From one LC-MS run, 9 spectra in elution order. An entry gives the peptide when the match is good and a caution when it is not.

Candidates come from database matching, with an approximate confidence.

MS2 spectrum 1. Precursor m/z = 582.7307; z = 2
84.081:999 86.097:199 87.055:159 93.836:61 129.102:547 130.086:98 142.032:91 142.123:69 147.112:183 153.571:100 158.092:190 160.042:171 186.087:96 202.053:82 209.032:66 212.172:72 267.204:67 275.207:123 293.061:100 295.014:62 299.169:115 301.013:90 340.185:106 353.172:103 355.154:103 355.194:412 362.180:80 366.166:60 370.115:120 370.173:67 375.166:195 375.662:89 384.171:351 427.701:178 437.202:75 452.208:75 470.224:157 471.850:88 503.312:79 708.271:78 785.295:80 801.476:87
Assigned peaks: nothing assigned
Candidates: unidentified

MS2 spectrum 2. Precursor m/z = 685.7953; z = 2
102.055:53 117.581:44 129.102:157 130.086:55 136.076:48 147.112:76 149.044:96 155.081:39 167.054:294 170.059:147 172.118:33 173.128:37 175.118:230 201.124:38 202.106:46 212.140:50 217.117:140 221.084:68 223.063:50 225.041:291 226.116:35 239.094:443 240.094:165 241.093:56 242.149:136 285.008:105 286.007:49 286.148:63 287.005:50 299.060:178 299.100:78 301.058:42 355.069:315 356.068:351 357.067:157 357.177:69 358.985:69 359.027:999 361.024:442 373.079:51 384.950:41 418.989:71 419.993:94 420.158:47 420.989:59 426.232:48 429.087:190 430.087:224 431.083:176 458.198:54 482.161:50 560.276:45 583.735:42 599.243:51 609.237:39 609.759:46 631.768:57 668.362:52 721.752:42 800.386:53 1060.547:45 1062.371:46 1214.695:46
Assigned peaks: nothing assigned
Candidates: unassigned

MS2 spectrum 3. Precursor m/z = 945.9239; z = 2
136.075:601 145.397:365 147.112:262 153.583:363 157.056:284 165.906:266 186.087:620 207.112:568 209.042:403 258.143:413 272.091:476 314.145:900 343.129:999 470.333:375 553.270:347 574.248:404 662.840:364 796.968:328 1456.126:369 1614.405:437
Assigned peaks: nothing assigned
Candidates: none found

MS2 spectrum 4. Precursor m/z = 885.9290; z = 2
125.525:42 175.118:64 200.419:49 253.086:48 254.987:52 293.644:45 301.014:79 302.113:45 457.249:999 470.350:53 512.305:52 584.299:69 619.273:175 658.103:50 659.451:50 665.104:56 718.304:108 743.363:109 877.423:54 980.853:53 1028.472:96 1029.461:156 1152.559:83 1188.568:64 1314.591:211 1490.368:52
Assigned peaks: nothing assigned
Candidates: not identified

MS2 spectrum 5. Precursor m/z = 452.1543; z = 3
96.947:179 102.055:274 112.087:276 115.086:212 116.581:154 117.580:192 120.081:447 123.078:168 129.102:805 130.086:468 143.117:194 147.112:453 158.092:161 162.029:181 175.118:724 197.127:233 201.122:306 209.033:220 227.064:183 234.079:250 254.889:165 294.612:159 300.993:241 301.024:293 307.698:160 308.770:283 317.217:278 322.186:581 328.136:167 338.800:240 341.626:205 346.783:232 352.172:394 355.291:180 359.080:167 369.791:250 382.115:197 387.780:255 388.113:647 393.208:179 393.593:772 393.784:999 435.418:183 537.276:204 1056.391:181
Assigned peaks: nothing assigned
Candidates: no peptide assigned

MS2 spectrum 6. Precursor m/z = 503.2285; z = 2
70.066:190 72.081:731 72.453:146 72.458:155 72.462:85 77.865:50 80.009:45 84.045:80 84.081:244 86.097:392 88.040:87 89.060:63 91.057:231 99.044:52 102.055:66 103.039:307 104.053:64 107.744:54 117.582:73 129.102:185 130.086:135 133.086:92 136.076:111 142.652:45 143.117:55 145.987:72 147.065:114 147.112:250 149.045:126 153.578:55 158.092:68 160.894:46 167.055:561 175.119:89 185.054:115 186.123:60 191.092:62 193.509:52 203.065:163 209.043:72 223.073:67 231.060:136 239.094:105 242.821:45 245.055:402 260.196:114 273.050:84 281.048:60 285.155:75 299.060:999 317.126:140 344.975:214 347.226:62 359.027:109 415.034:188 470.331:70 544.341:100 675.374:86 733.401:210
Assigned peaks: nothing assigned
Candidates: no reliable match

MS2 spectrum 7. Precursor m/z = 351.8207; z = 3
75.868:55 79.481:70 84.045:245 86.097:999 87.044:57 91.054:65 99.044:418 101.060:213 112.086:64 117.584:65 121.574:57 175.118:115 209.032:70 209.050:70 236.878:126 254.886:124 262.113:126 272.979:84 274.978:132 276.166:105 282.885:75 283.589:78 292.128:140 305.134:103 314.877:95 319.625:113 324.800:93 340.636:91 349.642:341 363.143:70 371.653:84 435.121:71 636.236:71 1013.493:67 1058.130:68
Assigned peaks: nothing assigned
Candidates: none found

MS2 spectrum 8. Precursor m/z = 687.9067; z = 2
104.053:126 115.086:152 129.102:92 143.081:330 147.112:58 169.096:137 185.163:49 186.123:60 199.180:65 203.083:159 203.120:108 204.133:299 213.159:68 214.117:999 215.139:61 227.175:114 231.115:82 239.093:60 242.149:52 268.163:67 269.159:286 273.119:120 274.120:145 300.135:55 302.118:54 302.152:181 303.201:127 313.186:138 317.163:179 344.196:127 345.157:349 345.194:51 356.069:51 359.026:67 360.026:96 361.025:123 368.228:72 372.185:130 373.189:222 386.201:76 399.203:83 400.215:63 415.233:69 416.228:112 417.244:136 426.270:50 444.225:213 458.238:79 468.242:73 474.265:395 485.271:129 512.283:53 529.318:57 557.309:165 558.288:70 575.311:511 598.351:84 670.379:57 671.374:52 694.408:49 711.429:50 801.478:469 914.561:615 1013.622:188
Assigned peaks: nothing assigned
Candidates: no reliable match

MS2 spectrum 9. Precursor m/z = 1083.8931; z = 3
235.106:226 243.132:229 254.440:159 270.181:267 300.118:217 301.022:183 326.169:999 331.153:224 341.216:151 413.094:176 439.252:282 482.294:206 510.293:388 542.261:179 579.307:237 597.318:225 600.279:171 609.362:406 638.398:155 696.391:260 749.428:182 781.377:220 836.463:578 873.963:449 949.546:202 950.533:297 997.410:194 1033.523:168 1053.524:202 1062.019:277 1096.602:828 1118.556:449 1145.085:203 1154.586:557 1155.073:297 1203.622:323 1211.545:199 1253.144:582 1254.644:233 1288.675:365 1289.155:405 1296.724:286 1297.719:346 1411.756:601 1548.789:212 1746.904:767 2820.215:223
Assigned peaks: nothing assigned
Candidates: none found

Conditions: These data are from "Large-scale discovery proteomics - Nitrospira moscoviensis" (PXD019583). Material from Nitrospira moscoviensis was analysed. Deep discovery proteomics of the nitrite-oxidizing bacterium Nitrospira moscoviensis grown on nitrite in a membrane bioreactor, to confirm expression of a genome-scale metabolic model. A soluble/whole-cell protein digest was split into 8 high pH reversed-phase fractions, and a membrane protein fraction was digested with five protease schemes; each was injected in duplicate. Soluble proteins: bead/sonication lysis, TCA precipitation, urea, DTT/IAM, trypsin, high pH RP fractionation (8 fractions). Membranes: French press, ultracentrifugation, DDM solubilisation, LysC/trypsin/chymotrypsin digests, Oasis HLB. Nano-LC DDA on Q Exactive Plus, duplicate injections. Sample conditions: run type: fraction series; strain: M-1; genome: NZ_CP011801.1; material: cells; medium: NOB mineral salts medium with nitrite; setting: membrane bioreactor, steady state; extract: soluble protein fraction, high pH reversed-phase fractionated; fraction: high pH fraction 2. Peptides were generated by digestion with trypsin.